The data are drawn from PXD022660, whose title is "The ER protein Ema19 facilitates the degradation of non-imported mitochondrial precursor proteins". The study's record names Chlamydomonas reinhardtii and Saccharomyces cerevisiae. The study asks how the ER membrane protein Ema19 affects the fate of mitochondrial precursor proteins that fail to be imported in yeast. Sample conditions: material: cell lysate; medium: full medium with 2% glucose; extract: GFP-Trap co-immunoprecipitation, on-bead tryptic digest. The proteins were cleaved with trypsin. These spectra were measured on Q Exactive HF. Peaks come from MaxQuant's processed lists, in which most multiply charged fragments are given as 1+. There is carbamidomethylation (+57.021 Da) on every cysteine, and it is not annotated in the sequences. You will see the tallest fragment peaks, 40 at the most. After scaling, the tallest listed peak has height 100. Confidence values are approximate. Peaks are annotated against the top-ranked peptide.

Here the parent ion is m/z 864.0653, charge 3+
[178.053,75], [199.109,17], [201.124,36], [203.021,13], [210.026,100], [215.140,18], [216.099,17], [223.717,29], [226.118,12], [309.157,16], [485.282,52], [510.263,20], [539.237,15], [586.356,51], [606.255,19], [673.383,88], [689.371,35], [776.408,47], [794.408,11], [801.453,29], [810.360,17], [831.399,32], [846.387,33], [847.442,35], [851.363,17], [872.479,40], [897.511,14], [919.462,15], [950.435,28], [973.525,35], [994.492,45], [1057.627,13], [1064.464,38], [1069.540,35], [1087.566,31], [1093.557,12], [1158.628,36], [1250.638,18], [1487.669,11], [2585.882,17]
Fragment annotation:
y5: 586.356
y6: 673.383
y7: 801.453
y8: 872.479
y9: 973.525
y10: 1087.566
y11: 1250.638
b2: 199.109
b9: 950.435
b10: 1064.464
Top hit: TPTPTYM[+15.9949]AANM[+15.9949]EYNTAQSPQTLK
Probability correct: 90%
Elemental formula: C110H172N28O40S2 | Calculated monoisotopic mass: 2589.1727 Da | Precursor mass error: +0.5 ppm | Intensity explained: 31% | Cleavages seen: 10 of 22 | Precursor neutral mass: 2589.174 Da